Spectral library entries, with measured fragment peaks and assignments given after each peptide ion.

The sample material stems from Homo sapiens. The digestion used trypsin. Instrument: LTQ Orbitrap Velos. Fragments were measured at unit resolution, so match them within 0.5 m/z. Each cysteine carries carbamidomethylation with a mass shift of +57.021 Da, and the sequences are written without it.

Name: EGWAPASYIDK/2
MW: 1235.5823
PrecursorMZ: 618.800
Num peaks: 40
187.1 37 b_2
261.3 13
309.2 15
327.3 36
337.2 38
355.3 240 b_3-H2O
356.3 19 b_3-H2O isotope
373.2 60 b_3
381.3 34
397.4 71 y_7^2+
398.3 37
426.3 110 b_4-H2O
427.3 14 b_4-H2O isotope
432.9 17
444.3 69 b_4
517.4 15
523.3 16 b_5-H2O
525.8 23 y_9^2+
538.4 37 y_4
587.4 73
588.4 17
625.4 59 y_5
647.4 11
649.9 12
650.5 21
684.1 21
696.4 41 y_6
700.5 32
775.6 17
793.5 999 y_7
794.5 201 y_7 isotope
819.6 13
847.7 26
848.6 14
864.6 173 y_8
865.6 33 y_8 isotope
976.6 46
977.6 21
1090.6 15
1091.7 17
Confidence in the match: secure, 99%